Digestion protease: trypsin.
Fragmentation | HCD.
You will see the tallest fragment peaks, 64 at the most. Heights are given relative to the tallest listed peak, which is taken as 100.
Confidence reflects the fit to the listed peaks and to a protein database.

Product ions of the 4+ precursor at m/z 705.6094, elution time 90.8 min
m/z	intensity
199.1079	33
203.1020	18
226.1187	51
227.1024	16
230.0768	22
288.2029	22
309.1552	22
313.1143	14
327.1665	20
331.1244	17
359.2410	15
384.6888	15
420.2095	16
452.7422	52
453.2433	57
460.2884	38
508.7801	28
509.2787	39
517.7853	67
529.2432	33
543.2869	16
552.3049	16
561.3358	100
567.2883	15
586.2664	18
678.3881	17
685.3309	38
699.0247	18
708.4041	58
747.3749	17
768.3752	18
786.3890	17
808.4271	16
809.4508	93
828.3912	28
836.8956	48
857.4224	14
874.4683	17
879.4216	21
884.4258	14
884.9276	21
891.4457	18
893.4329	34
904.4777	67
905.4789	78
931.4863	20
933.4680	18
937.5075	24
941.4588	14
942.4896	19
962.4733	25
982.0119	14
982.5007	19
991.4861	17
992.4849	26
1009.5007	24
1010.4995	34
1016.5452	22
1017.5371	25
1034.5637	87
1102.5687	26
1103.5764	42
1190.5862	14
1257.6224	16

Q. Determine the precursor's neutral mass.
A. Evaluating 4 × (m/z − 1.00728) gives 2818.408 Da.

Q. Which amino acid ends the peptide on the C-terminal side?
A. It is arginine (R).

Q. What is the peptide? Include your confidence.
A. NPM(ox)GIGVTATNFTTHNIPQTFTTAIR
Probability correct: 98%
Competing matches: none close

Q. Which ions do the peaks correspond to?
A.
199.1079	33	unknown
203.1020	18	TT internal
226.1187	51	PQ internal
227.1024	16	unknown
230.0768	22	unknown
288.2029	22	y2
309.1552	22	PQT-H2O internal
313.1143	14	unknown
327.1665	20	PQT internal
331.1244	17	unknown
359.2410	15	y3
384.6888	15	unknown
420.2095	16	unknown
452.7422	52	unknown
453.2433	57	NIPQ internal
460.2884	38	y4
508.7801	28	y9-H2O(2+)
509.2787	39	y9-NH3(2+)
517.7853	67	y9(2+)
529.2432	33	b5
543.2869	16	unknown
552.3049	16	unknown
561.3358	100	y5
567.2883	15	unknown
586.2664	18	b6
678.3881	17	unknown
685.3309	38	b7
699.0247	18	unknown
708.4041	58	y6
747.3749	17	unknown
768.3752	18	b8-H2O
786.3890	17	b8
808.4271	16	unknown
809.4508	93	y7
828.3912	28	unknown
836.8956	48	b16(2+)
857.4224	14	b9
874.4683	17	y15(2+)
879.4216	21	unknown
884.4258	14	b17-H2O(2+)
884.9276	21	b17-NH3(2+)
891.4457	18	unknown
893.4329	34	b17(2+)
904.4777	67	unknown
905.4789	78	unknown
931.4863	20	y16(2+)
933.4680	18	unknown
937.5075	24	y8
941.4588	14	unknown
942.4896	19	unknown
962.4733	25	unknown
982.0119	14	y17(2+)
982.5007	19	unknown
991.4861	17	unknown
992.4849	26	unknown
1009.5007	24	unknown
1010.4995	34	unknown
1016.5452	22	y9-H2O
1017.5371	25	y18(2+)
1034.5637	87	y9
1102.5687	26	unknown
1103.5764	42	unknown
1190.5862	14	unknown
1257.6224	16	b24-H2O(2+)

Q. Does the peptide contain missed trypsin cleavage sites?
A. Missed sites: 0.

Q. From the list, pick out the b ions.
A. b5, b6, b7, b8, b9, b16 and b17.

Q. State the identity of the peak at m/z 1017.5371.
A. The annotation at m/z 1017.5371 is y18(2+), which stands for the last 18 residues (ATNFTTHNIPQTFTTAIR), charge 2+.